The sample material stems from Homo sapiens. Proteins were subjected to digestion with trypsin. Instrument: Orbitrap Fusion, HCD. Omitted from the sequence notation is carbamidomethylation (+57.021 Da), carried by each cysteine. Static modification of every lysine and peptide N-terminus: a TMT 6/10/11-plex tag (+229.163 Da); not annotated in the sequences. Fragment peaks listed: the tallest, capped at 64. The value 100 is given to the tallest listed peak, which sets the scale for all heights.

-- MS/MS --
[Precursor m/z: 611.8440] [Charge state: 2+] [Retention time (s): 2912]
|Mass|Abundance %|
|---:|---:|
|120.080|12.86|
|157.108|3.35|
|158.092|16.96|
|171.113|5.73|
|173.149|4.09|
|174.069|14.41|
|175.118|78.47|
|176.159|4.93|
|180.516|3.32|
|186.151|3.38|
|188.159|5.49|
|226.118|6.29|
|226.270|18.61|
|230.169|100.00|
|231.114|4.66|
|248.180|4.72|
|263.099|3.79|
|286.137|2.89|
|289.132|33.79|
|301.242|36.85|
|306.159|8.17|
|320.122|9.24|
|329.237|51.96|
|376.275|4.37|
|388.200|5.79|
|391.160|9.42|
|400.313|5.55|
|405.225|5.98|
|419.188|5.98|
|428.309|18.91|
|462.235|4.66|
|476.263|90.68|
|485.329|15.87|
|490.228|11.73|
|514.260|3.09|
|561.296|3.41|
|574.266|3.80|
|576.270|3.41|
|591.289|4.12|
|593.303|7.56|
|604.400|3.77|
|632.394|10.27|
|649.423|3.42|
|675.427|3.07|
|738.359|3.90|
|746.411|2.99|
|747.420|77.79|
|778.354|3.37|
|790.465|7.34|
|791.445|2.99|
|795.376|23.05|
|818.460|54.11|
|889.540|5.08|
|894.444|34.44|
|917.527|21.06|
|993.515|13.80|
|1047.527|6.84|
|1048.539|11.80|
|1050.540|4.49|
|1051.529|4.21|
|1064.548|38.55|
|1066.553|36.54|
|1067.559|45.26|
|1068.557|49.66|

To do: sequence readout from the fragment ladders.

The precursor, m/z 611.8440 with charge state 2+, has neutral mass 1221.673 Da.

Series: y; read from: C-terminus; start: water plus a proton (19.018):
y1 175.118: +156.100 = R
y2 306.159: +131.041 = M
y3 405.225: +99.066 = V
y4 476.263: +71.038 = A
y5 591.289: +115.026 = D
y6 738.359: +147.070 = F
y7 795.376: +57.017 = G
y8 894.444: +99.068 = V
Subtract the last y ion from the whole peptide (MH+): 328.24 = V with the terminal +229.16

b ladder (N-terminus first), start = proton (1.007):
b1 329.237: +328.230 = V with the terminal +229.16
b2 428.309: +99.072 = V
b3 485.329: +57.020 = G
b4 632.394: +147.065 = F
b5 747.420: +115.026 = D
b6 818.460: +71.040 = A
b7 917.527: +99.067 = V
(MH+ - H2O) less the final b ion: 287.14 = possibly M + R, or T + W (order not shown)

matched_peptide = VVGFDAVMR; calculated_mass = 1221.674 Da.

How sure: 99%
Annotation: 120.080 imm(F), 157.108 y1-H2O, 158.092 y1-NH3, 171.113 internal-AV, 175.118 y1, 230.169 intact tag, 231.114 internal-VM, 286.137 internal-DAV, 289.132 y2-NH3, 301.242 a1, 306.159 y2, 320.122 internal-GFD, 329.237 b1, 388.200 y3-NH3, 391.160 internal-GFDA, 400.313 a2, 405.225 y3, 419.188 internal-VGFD, 428.309 b2, 476.263 y4, 485.329 b3, 574.266 y5-NH3, 591.289 y5, 604.400 a4, 632.394 b4, 738.359 y6, 747.420 b5, 778.354 y7-NH3, 790.465 a6, 795.376 y7, 818.460 b6, 894.444 y8, 917.527 b7